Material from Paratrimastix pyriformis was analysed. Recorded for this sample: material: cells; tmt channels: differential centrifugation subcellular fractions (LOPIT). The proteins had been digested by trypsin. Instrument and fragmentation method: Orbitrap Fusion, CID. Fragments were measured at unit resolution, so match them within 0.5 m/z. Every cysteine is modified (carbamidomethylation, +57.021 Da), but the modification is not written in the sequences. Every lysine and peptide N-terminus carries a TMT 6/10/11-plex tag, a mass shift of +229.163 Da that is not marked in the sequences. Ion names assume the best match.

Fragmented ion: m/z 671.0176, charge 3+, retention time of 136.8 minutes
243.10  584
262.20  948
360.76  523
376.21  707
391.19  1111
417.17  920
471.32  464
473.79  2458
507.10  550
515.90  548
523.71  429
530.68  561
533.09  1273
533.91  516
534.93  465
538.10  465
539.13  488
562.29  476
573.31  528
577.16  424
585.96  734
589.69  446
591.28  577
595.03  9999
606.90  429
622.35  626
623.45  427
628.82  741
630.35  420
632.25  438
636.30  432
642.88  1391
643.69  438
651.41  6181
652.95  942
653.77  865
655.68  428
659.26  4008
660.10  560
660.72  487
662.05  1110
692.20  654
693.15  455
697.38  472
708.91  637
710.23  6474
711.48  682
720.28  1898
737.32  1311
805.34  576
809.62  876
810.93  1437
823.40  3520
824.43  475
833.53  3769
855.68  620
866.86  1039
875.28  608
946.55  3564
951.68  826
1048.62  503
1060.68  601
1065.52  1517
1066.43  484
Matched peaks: 262.20 is y2; 391.19 is y3; 710.23 is y6; 823.40 is y7; 951.68 is y8; 1065.52 is y9; 533.09 is y9(2+); 591.28 is b3; 720.28 is b4; 833.53 is b5; 946.55 is b6; 473.79 is b6(2+); 1060.68 is b7; 595.03 is b8(2+); 651.41 is b9(2+); 708.91 is b10(2+); 737.32 is b11(2+); 810.93 is b12(2+); 573.31 is b3-H2O; 824.43 is y7 M+1; 1066.43 is y9 M+1
Putative peptide: TM[Oxidation]LELLNQLDGFESR 99%
Mods: oxidation on M2 | Precursor mass error: +0.7 ppm | Explained intensity: 63% | Bond coverage: 11 of 14